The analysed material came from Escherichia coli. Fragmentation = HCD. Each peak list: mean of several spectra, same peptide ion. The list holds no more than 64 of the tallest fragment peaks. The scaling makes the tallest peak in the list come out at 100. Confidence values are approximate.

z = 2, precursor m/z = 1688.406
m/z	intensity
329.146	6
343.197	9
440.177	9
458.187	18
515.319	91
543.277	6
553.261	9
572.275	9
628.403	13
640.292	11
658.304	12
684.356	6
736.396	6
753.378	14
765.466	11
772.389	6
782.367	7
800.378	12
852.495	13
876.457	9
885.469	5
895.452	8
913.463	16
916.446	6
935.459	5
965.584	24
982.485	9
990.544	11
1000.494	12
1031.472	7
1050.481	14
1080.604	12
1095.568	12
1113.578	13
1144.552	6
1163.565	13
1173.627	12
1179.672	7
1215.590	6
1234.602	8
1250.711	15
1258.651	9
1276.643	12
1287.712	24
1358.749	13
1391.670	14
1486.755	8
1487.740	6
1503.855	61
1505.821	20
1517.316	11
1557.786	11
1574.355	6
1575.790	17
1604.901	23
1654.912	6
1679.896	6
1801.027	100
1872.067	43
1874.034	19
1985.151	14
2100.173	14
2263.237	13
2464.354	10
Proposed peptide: TQLPSGSELSLYDIAPVTPGVAVDLSHIPTAVK
Estimated confidence: very strong, 99%
Close rivals: n/a
Mods: none; Protein: Malate dehydrogenase (mdh, P61889); Position in protein: 22-54; Stretches of unproven order: T1-L3, P4-E8, P16-V17, P19-V21, P29-K33
Peak annotations: [(515.32, "y5"), (628.40, "y6"), (765.47, "y7"), (852.50, "y8"), (965.58, "y9"), (1080.60, "y10"), (1179.67, "y11"), (1250.71, "y12"), (1503.86, "y15"), (1604.90, "y16"), (1801.03, "y18"), (1872.07, "y19"), (1985.15, "y20"), (2100.17, "y21"), (2263.24, "y22"), (1517.32, "y30++"), (343.20, "b3"), (800.38, "b8"), (913.46, "b9"), (1000.49, "b10"), (1113.58, "b11"), (1276.64, "b12"), (1391.67, "b13"), (1575.79, "b15"), (782.37, "b8-H2O"), (895.45, "b9-H2O"), (982.49, "b10-H2O"), (1095.57, "b11-H2O"), (1486.76, "b14-H2O"), (1487.74, "b14-NH3"), (1557.79, "b15-H2O"), (772.39, "a8"), (885.47, "a9"), (1679.90, "parent-NH3++"), (329.15, "int. PSGS"), (458.19, "int. PSGSE")]